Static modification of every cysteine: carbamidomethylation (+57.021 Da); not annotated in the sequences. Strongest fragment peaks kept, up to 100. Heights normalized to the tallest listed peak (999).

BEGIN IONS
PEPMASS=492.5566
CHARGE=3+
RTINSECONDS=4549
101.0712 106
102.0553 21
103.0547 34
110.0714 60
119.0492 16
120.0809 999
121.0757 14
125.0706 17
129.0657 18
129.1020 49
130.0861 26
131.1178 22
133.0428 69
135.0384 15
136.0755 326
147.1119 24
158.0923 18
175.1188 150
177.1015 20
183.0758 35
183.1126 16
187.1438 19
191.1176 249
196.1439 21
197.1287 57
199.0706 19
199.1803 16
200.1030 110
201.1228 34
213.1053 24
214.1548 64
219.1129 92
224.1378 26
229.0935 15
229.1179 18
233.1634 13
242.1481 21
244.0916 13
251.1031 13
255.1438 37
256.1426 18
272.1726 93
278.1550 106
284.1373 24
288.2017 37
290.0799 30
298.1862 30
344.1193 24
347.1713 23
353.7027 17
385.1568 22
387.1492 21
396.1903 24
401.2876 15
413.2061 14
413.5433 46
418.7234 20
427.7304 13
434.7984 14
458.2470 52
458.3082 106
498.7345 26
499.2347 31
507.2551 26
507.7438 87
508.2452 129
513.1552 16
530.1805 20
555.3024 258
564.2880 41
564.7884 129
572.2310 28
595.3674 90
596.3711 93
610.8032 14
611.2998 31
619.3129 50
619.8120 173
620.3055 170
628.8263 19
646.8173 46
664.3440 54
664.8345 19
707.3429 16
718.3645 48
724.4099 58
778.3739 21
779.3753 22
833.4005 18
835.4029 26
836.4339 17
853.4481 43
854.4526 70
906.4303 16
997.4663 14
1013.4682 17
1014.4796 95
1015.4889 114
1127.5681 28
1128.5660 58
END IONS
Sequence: VENNDADYPWPR (99%)
Mods: none | Calculated monoisotopic mass: 1474.6477 Da | Explained intensity: 21% | Bonds covered: 8 of 11 | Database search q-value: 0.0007 | From protein: Uroplakin-1b (Upk1b, Q9Z2C6) | Protein positions: 177-188 | Species: Mus musculus | Measured neutral mass: 1474.648 Da | Order taken from the database: V1-E2, N3-D5
Explained peaks:
102.0553 → imm. E
136.0755 → imm. Y
158.0923 → y1-NH3
175.1188 → y1
201.1228 → a2
229.1179 → b2
255.1438 → y2-NH3
272.1726 → y2
278.1550 → y4 2+
344.1193 → internal NND
458.2470 → y3
555.3024 → y4
572.2310 → b5
718.3645 → y5
833.4005 → y6

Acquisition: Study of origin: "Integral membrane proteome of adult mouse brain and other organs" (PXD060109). Sample origin: Mus musculus. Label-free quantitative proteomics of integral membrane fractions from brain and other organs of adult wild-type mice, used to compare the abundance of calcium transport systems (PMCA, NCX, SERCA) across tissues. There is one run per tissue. The sample: genotype: wild type; material: bladder; extract: integral membrane fraction (carbonate-extracted); time: adult. The proteins underwent trypsin digestion.